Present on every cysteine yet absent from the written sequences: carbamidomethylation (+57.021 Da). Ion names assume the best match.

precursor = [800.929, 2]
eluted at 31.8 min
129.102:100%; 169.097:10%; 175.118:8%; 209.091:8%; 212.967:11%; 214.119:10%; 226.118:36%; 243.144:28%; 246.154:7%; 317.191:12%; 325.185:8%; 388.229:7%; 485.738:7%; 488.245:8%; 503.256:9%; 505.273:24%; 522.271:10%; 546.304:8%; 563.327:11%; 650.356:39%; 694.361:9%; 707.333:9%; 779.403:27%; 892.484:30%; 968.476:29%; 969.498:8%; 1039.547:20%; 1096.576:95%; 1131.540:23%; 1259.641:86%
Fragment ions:
129.10	y1-H2O
214.12	b2
243.14	NK internal
325.19	b3-NH3
488.25	b4-NH3
505.27	b4
546.30	y4-NH3
563.33	y4
650.36	y5
694.36	y11^2
779.40	y6
892.48	y7
1039.55	y8
1096.58	y9
1259.64	y10
Suggested sequence: VNKYGFIESPYRK
Estimated probability: 0.99
Elemental formula: C75H113N19O20
Theoretical neutral mass: 1599.8409 Da
Intensity explained: 72%
Backbone bonds with an ion: 8 of 12
Observed mass: 1599.843 Da
Residues whose order the peaks leave open: V1-N2, P10-K13

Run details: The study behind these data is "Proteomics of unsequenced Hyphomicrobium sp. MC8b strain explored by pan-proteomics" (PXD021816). Sample source (organism): Hyphomicrobium sp. MC8b. Cleaved with trypsin. The instrument used was Q Exactive HF.